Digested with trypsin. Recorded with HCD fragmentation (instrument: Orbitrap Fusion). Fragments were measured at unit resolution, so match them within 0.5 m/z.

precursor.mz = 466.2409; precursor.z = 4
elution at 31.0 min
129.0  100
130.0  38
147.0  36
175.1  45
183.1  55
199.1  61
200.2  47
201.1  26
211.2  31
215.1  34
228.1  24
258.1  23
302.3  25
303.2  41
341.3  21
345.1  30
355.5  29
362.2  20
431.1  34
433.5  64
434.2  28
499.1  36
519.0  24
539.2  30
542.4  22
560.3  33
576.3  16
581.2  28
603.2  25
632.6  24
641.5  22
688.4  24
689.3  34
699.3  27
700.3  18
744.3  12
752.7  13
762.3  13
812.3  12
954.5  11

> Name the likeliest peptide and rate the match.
{"LNIEQIDSHIAEHQSK": "99%"}

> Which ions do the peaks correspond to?
129.0 y1-H2O, 147.0 y1, 228.1 b2, 341.3 b3, 362.2 y3, 499.1 y4, 519.0 y9^2, 576.3 y10^2, 581.2 b5-NH3, 632.6 y11^2, 699.3 y6, 812.3 y7

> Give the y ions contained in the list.
y1, y3, y4, y6, y7, y9, y10 and y11.

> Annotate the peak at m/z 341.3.
The peak at m/z 341.3 comes from b3, that is, the first 3 residues (LNI), charge 1+.